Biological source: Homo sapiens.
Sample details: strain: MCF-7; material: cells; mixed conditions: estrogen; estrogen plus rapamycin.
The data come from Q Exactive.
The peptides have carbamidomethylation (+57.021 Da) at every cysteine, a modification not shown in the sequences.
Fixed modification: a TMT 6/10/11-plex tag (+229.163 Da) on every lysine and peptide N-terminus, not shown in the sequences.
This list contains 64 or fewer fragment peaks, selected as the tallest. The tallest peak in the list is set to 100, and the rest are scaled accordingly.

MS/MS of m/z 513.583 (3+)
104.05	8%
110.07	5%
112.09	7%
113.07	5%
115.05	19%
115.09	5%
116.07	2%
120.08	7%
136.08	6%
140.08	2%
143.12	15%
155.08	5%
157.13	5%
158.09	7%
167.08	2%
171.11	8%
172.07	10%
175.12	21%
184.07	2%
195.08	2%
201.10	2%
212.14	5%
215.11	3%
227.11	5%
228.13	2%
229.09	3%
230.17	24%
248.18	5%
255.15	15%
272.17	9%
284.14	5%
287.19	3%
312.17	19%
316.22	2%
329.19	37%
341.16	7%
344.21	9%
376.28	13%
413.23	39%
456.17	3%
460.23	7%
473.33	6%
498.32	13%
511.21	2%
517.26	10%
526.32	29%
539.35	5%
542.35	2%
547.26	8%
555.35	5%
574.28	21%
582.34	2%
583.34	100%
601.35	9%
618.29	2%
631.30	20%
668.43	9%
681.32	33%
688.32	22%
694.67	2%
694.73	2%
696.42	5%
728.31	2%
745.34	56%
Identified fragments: 104.05 is imm M, 112.09 is imm R-NH3, 115.05 is GG internal, 143.12 is LG-CO internal, 155.08 is GP internal, 158.09 is y1-NH3, 171.11 is LG internal, 172.07 is GGG internal, 175.12 is y1, 228.13 is GLG internal, 229.09 is GGGG internal, 230.17 is whole tag, 255.15 is y2-NH3, 272.17 is y2, 287.19 is b1, 312.17 is y3-NH3, 316.22 is a2, 329.19 is y3, 344.21 is b2, 413.23 is b3-H3PO4, 460.23 is y4, 511.21 is b3, 517.26 is y5, 526.32 is b4-H3PO4, 574.28 is y6, 583.34 is b5-H3PO4, 631.30 is y7, 681.32 is b5, 688.32 is y8, 696.42 is b6-H3PO4, 728.31 is y9-NH3, 745.34 is y9
Peptide: GGS[+79.9663]LGLGGGGGMGPR
Conf.: almost certain, 99%
Formula: C57[13C]4H105N19[15N]O22PS; Calculated mass: 1537.7275 Da; Matched intensity: 78%; Cleavages seen: 13 of 14; Protein's organism: Homo sapiens; Residues whose order the peaks leave open: L4-G5